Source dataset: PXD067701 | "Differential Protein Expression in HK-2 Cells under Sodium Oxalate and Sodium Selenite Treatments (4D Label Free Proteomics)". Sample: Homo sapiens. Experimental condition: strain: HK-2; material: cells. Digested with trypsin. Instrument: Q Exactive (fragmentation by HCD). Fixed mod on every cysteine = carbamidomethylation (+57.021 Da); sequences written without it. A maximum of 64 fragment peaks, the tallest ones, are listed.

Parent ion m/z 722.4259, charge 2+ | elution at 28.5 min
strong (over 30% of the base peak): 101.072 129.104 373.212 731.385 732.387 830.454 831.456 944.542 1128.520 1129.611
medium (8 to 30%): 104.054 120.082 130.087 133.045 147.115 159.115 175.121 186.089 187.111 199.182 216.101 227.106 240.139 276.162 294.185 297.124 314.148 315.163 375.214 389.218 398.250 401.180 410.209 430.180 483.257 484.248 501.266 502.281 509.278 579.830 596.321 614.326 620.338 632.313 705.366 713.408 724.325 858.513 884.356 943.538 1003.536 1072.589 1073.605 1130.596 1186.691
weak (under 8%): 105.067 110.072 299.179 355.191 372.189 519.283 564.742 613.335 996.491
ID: EKLSQGVTLVVDR
Match confidence: fairly high
Could also be: none
Elemental formula: C62H110N18O21
Error: +19.3 ppm
Matched intensity: 13%
Protein's organism: Homo sapiens
Residues whose order the peaks leave open: E1-K2, S4-Q5, G6-V10, V11-D12
Explained peaks:
| m/z | ion |
|---|---|
| 101.072 | immonium Q |
| 1073.605 | y10 |
| 175.121 | y1 |
| 240.139 | b2-H2O |
| 713.408 | precursor-H2O 2+ |
| 389.218 | y3 |
| 1186.691 | y11 |
| 858.513 | y8 |
| 372.189 | y3-NH3 |
Looks chimeric with: VSQGQLVVMQPEK (2+), giving y1 147.115, b2 187.111, y3 373.212, b6 613.335, y5 632.313, y6 731.385, y7 830.454, y8 943.538